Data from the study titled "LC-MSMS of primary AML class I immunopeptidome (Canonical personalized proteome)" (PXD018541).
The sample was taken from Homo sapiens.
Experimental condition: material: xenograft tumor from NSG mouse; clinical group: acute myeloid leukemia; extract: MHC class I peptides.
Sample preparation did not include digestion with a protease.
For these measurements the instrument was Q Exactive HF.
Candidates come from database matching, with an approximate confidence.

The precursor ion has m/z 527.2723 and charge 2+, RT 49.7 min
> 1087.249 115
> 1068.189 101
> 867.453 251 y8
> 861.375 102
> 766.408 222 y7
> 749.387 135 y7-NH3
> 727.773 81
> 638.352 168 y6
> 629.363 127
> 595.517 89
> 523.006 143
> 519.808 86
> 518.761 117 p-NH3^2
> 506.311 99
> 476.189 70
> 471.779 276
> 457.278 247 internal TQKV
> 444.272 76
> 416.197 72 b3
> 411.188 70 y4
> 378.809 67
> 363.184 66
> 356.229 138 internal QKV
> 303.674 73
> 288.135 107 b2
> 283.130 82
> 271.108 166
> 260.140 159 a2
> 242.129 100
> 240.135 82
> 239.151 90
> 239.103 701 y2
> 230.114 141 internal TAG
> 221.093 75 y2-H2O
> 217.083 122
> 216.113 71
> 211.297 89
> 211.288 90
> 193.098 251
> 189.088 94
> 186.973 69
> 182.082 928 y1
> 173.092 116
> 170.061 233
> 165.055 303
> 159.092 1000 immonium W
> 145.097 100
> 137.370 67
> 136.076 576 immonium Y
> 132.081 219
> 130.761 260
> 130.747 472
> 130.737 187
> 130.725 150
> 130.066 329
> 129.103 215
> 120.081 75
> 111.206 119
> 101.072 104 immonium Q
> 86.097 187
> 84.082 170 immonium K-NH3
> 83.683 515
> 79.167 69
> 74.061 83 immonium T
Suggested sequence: WTQKVTAGY
How sure: 0.99
PTMs: none
Theoretical neutral mass: 1052.5291 Da
Error: +0.9 ppm
Bonds covered: 6 of 8
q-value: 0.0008
From protein: Microtubule-actin cross-linking factor 1, isoforms 1/2/3/4/5 (MACF1, Q9UPN3)
Protein positions: 203-211
Taxon: Homo sapiens
Measured neutral mass: 1052.530 Da